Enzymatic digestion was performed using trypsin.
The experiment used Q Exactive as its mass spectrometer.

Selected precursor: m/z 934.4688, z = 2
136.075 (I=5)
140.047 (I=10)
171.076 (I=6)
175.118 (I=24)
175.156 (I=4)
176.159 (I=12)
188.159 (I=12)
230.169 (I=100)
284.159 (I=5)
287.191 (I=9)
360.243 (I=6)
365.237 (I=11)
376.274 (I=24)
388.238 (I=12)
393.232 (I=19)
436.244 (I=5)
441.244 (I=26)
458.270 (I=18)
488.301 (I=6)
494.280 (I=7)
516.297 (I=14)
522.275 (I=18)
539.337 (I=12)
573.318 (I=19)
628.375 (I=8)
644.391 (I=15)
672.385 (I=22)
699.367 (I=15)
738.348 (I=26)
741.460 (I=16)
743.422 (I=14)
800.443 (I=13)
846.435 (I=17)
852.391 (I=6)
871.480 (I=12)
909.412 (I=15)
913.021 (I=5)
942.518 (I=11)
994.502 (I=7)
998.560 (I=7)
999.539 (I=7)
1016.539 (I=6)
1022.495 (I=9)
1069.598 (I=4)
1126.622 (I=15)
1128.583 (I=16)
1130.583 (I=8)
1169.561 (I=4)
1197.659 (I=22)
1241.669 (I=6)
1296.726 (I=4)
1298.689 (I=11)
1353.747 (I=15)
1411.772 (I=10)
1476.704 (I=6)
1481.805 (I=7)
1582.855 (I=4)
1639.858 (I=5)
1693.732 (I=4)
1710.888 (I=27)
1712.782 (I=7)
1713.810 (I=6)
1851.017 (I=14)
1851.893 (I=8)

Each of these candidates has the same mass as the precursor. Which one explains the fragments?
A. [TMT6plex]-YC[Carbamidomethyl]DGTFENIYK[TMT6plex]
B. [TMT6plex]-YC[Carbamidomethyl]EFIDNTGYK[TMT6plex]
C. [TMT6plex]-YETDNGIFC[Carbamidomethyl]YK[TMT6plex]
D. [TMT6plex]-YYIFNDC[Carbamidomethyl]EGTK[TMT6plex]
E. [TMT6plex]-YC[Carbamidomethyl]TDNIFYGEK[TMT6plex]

C

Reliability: 99%
Peaks accounted for:
136.075 imm(Y)
230.169 tag ion
365.237 a1+
376.274 y1+
393.232 b1+
494.280 a2+
522.275 b2+
539.337 y2+
699.367 y3+
738.348 b4+
846.435 y4+
852.391 b5+
909.412 b6+
994.502 a7+
1016.539 y6+
1022.495 b7+
1130.583 y7+
1169.561 b8+